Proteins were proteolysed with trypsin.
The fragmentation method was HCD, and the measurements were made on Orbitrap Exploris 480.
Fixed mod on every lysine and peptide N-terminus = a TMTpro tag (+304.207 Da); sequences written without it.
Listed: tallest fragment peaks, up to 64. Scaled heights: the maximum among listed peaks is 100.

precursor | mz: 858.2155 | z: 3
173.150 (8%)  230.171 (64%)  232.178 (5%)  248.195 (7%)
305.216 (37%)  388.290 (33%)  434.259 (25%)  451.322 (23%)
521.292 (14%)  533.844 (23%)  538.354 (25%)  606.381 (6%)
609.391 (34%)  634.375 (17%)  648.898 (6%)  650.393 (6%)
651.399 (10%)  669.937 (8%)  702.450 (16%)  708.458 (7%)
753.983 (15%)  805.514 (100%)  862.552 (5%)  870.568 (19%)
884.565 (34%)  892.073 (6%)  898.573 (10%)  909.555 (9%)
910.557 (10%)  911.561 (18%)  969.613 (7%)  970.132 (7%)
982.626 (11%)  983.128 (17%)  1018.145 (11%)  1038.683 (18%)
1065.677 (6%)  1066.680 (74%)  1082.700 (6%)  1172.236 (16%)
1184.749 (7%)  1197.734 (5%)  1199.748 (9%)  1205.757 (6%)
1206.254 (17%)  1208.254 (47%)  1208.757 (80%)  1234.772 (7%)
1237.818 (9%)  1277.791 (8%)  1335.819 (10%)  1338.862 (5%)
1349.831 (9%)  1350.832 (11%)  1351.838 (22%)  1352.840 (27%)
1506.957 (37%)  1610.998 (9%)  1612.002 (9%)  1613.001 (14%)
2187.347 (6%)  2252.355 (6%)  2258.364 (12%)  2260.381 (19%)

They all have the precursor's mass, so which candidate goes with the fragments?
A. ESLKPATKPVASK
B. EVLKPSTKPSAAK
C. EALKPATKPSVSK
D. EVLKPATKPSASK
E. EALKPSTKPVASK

ESLKPATKPVASK, option A.

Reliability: confident
Fragment annotation: 305.22 (tag ion), 434.26 (b1), 451.32 (y1), 521.29 (b2), 533.84 (b4^2+), 538.35 (y2), 606.38 (a3), 609.39 (y3), 634.38 (b3), 669.94 (y7^2+), 702.45 (internal-KPAT), 708.46 (y4), 753.98 (y9^2+), 805.51 (y5), 884.57 (b8^2+), 898.57 (internal-PATKPV), 970.13 (y10^2+), 982.63 (b10^2+), 983.13 (b10^2+ 13C), 1018.15 (b11^2+), 1038.68 (a4), 1066.68 (b4), 1234.77 (b6), 1237.82 (y6), 1335.82 (b7), 1338.86 (y7), 1506.96 (y9)